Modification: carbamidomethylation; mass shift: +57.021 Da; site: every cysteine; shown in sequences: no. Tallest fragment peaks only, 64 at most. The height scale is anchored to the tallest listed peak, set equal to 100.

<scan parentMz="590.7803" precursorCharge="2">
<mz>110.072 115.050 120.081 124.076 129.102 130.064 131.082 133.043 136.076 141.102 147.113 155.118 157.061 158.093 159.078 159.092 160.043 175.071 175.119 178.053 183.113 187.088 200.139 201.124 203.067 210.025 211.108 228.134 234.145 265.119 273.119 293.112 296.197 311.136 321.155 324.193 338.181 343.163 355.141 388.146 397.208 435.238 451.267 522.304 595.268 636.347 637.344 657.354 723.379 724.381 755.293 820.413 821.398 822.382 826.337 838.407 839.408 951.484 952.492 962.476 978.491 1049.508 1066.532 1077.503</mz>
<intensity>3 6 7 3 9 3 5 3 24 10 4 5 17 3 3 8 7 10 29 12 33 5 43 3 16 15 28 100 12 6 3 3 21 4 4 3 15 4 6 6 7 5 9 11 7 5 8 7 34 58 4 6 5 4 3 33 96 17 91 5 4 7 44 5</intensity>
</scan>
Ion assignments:
  147.113 y1
  234.145 y2
  397.208 y3
  657.354 y5
  978.491 y8
  203.067 b2
  129.102 y1-H2O
  175.071 a2
  120.081 F immonium
  136.076 Y immonium
Match: SDGTYFLYSK [fairly confident]
Modified residues: none; Chemical formula: C55H77N11O18; Theoretical neutral mass: 1179.5448 Da; Error: +1.1 ppm; Share of listed intensity explained: 10%; Measured neutral mass: 1179.546 Da; Termini: one end was not made by the enzyme; Residues the ladder does not order: S1-D2, G3-Y5, F6-L7

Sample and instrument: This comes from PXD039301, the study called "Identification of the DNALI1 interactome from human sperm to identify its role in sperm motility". The analysed material came from Homo sapiens. enzyme=trypsin. Analysis was carried out on Orbitrap Fusion. Note that fragments of known charge are reported as if singly charged.